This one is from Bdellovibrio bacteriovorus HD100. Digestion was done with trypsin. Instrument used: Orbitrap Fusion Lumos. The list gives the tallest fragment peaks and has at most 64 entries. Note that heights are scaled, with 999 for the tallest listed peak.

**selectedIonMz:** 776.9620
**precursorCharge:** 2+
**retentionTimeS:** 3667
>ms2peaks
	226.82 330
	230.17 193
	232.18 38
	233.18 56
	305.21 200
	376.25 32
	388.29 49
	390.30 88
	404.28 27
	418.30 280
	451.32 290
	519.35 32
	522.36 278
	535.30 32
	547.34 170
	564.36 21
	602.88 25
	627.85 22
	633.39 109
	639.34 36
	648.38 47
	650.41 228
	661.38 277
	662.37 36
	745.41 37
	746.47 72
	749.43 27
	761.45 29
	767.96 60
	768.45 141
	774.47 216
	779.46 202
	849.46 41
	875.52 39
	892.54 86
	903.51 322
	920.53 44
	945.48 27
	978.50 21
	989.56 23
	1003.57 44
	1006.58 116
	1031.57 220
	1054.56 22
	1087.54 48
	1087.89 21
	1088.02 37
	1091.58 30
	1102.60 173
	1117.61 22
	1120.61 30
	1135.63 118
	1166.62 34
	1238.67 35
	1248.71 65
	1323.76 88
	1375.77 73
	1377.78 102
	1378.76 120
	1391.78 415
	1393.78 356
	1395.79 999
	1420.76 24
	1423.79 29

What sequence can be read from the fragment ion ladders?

The precursor's neutral mass is 1551.909 Da, given m/z 776.9620 and charge 2+.

y ions read from the C-terminal end; the starting point is water plus a proton (19.018):
y1 451.32: +432.30 = K(+304.21)
y2 522.36: +71.04 = A
y3 650.41: +128.05 = Q
y4 779.46: +129.05 = E
y5 892.54: +113.08 = L/I
y6 1006.58: +114.04 = N
y7 1135.63: +129.05 = E
Delta (MH+ - last y): 417.29 = L/I with the terminal +304.21

Beginning at a proton (1.007), read the b ions from the N-terminus:
b1 418.30: +417.29 = L/I with the terminal +304.21
b2 547.34: +129.04 = E
b3 661.38: +114.04 = N
b4 774.47: +113.09 = L/I
b5 903.51: +129.04 = E
b6 1031.57: +128.06 = Q
b7 1102.60: +71.03 = A
Step from the last b ion to MH+ less water: 432.31 = K(+304.21)

The peptide matched here is [TMTpro]-LENLEQAK[TMTpro]; its mass is calculated as 1551.912 Da. The ladders do not distinguish L from I.

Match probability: 99%
Ion assignments: cleaved tag 305.21, a1 390.30, b1 418.30, y1 451.32, a2 519.35, y2 522.36, b2 547.34, a3 633.39, y3 650.41, b3 661.38, a4 746.47, y4-H2O 761.45, prec-H2O 2+ 767.96, prec-NH3 2+ 768.45, b4 774.47, y4 779.46, y5-NH3 875.52, y5 892.54, b5 903.51, y6-NH3 989.56, a6 1003.57, y6 1006.58, b6 1031.57, b7 1102.60, y7-H2O 1117.61, y7 1135.63